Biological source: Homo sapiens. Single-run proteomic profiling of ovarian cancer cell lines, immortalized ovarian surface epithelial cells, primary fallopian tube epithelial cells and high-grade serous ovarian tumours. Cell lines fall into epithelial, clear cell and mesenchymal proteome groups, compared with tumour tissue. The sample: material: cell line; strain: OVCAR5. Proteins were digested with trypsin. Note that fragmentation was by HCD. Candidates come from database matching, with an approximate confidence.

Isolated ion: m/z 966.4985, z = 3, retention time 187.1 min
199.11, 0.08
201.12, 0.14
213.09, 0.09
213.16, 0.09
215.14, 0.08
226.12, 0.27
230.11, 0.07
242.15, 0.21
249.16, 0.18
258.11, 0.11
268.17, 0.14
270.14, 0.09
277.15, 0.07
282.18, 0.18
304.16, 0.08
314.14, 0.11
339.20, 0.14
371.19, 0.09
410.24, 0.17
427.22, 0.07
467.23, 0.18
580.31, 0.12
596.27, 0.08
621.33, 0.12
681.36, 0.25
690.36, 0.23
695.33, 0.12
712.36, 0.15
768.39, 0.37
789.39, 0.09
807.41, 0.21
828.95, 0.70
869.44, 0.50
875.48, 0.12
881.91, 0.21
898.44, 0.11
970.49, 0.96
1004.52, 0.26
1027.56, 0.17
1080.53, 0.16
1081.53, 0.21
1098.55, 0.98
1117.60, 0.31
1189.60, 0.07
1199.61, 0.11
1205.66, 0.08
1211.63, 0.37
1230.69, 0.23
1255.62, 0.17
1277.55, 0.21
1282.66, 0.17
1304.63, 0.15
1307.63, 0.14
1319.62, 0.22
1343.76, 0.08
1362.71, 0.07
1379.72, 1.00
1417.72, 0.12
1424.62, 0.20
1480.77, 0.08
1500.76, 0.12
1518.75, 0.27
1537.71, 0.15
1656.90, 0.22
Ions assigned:
y2	304.16
y3	467.23
y4	580.31
y5	681.36
y6	768.39
y7	869.44
y8	970.49
y9	1098.55
y10	1211.63
y11	1282.66
y12	1379.72
y12^2	690.36
y13	1480.77
b3	242.15
b4	371.19
b8	712.36
b9	898.44
b11	1189.60
b12	1304.63
b13	1417.72
b14	1518.75
y9-18	1080.53
y9-17	1081.53
y22-17^2	1255.62
b7-17	596.27
b8-17	695.33
b14-18	1500.76
int(TP)	199.11
int(LT)	215.14
int(QT)	230.11
int(LY-28)	249.16
int(GEA)	258.11
int(TPA)	270.14
int(LY)	277.15
int(PAI)	282.18
int(PAIQ)	410.24
int(DLTP)	427.22
Top candidate: ALGEANGVWKYDLTPAIQTTSTLYER (prob. 0.99)
Modifications: none; Calculated monoisotopic mass: 2896.4607 Da; Share of listed intensity explained: 63%; Neutral mass: 2896.474 Da; Order taken from the database: A1-G3, A5-V8, K10-Y11, E25-R26